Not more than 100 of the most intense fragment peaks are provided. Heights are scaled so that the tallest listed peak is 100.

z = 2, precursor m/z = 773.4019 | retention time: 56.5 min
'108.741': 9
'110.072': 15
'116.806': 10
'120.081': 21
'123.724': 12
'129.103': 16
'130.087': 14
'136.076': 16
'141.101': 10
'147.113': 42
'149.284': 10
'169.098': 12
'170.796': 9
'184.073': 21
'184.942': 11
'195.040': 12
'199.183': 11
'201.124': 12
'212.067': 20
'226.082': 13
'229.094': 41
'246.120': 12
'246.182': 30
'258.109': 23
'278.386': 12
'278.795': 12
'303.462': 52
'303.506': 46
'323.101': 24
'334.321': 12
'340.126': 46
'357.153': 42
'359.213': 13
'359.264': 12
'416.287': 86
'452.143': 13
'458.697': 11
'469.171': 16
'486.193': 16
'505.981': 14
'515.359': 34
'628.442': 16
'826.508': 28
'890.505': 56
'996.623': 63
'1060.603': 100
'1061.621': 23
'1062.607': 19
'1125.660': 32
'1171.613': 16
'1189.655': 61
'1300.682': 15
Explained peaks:
147.113,y1
246.182,y2
359.264,y3
416.287,y4
515.359,y5
628.442,y6
890.505,y8
1060.603,y10
1189.655,y11
229.094,b2
357.153,b3
486.193,b4
129.103,y1-H2O
130.087,y1-NH3
826.508,y8-CH4SO
1125.660,y11-CH4SO
1300.682,y12-NH3
212.067,b2-NH3
340.126,b3-NH3
469.171,b4-NH3
258.109,int(QE)
Likeliest peptide: NNQEGLDM(ox)LVGLVK
Match confidence: firm, 99%
Chemical formula: C65H112N18O23S | Mass error: +1.6 ppm | Bonds covered: 10 of 13 | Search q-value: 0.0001 | Protein's organism: Drosophila melanogaster | Order not shown by the fragments: G5-L6, D7-M8

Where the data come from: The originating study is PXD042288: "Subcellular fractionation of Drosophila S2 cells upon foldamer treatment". The biological material was derived from Drosophila melanogaster. Sample details: material: cultured cells; medium: Schneider's Drosophila medium; time: 48 h. Enzymatic digestion was performed using trypsin. Measured on Q Exactive HF (HCD).